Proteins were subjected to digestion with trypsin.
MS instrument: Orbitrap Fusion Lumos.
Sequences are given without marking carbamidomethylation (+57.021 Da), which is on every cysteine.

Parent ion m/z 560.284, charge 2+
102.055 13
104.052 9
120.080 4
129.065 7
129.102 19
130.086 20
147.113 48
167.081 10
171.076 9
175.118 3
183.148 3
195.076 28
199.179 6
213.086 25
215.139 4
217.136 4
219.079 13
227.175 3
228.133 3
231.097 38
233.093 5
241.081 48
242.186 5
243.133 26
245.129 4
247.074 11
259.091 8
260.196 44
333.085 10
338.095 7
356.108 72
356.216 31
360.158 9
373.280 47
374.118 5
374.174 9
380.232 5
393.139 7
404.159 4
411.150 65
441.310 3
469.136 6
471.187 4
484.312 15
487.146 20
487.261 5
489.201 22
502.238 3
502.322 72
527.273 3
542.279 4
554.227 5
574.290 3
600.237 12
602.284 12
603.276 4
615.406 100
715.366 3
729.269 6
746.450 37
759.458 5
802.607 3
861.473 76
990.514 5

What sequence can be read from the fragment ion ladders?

The 2+ precursor at m/z 560.284 corresponds to a neutral mass of 1118.553 Da.

y series, read from the C-terminus, starting from water plus a proton (19.018):
y1 147.113: +128.095 = K
y2 260.196: +113.083 = L/I
y3 373.280: +113.084 = L/I
y4 502.322: +129.042 = E
y5 615.406: +113.084 = L/I
y6 746.450: +131.044 = M
y7 861.473: +115.023 = D
y8 990.514: +129.041 = E
Gap from the last y ion to MH+: 129.05 = E

Take a proton (1.007) as the start and read the b series from the N-terminus:
b2 259.091: +258.084 = tentatively E + E
b3 374.118: +115.027 = D

Sequence matched: EEDMLELLK (theoretical mass 1118.553 Da). Note that the steps do not separate L from I.

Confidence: high, 99%
Assignments:
- y5, 615.41
- y7, 861.47
- b3-H2O, 356.11
- y4, 502.32
- b2-H2O, 241.08
- y1, 147.11
- y3, 373.28
- y2, 260.20
- a2, 231.10
- y6, 746.45
- int LEL, 356.22
- int LE, 243.13
- int EDML, 489.20
- y1-NH3, 130.09
- b4-H2O, 487.15
- y1-H2O, 129.10
- y4-H2O, 484.31
- int DM-CO, 219.08
- a1, 102.06
- b5-H2O, 600.24
- int DM, 247.07
- int DML, 360.16
- Imm-M, 104.05
- int MLE, 374.17
- b2, 259.09
- b6-H2O, 729.27
- int LL-CO, 199.18
- b3, 374.12
- y8, 990.51
- y2-H2O, 242.19
- int LE-CO, 215.14
- int ML-CO, 217.14
- int ML, 245.13
- int LL, 227.18